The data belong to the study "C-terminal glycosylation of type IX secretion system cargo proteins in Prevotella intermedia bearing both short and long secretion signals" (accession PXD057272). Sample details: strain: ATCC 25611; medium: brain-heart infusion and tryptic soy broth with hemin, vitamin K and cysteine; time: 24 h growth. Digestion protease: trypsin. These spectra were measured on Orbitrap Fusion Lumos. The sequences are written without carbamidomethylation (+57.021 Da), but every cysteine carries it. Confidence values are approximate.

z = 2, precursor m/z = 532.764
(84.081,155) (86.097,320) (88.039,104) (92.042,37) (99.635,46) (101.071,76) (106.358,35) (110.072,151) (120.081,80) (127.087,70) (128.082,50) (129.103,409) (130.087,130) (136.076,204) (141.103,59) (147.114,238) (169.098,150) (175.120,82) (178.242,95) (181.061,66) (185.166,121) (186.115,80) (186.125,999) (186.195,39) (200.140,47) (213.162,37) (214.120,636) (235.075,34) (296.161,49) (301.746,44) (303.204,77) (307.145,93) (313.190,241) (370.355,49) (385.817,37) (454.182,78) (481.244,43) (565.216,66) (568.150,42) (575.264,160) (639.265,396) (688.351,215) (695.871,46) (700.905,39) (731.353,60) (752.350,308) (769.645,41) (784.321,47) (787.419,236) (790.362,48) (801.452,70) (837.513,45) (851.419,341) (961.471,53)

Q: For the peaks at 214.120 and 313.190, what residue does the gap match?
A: The peaks are 99.070 apart, matching valine (V) with residue mass 99.068.

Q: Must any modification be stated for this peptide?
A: Yes. Modification list: oxidation on M7.

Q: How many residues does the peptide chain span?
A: A total of 9 residues.

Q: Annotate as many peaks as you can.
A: 147.114 y1; 307.145 y2; 454.182 y3; 639.265 y5; 752.350 y6; 851.419 y7; 214.120 b2; 313.190 b3; 129.103 y1-H2O; 130.087 y1-NH3; 565.216 y4-NH3; 575.264 y5-CH4SO; 688.351 y6-CH4SO; 787.419 y7-CH4SO; 296.161 b3-NH3; 186.125 a2; 185.166 VL-CO internal; 213.162 VL internal; 84.081 immonium K-NH3; 86.097 immonium L/I; 101.071 immonium Q

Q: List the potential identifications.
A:
#1 NVVLGQM[Oxidation]CK	0.99

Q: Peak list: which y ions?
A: y1, y2, y3, y5, y6 and y7.